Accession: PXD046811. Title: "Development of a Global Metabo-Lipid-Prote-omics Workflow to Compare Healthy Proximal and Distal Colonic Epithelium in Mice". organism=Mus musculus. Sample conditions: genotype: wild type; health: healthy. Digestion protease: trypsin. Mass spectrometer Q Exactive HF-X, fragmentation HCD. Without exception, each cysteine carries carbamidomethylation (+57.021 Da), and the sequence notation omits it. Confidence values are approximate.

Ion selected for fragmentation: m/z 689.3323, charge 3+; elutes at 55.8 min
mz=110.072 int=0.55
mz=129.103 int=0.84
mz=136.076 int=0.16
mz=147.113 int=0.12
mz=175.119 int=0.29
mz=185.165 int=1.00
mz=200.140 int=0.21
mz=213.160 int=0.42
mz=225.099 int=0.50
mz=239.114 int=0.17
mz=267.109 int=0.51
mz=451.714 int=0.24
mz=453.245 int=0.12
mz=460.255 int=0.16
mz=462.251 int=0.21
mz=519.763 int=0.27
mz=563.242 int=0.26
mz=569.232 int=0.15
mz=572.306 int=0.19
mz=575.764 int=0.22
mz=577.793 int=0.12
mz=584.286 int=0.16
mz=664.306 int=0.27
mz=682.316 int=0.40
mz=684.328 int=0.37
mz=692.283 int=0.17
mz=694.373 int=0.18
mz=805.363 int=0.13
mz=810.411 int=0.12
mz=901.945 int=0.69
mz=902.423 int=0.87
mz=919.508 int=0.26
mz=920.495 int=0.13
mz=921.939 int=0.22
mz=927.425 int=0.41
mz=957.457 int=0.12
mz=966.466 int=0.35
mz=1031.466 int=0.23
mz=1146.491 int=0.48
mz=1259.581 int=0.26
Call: LVAENLKEEYQEDGKEAT
Estimated confidence: about even
Observed mass: 2064.975 Da
What each peak is: 927.425 -> y16^2+, 213.160 -> b2, 185.165 -> a2, 136.076 -> immonium Y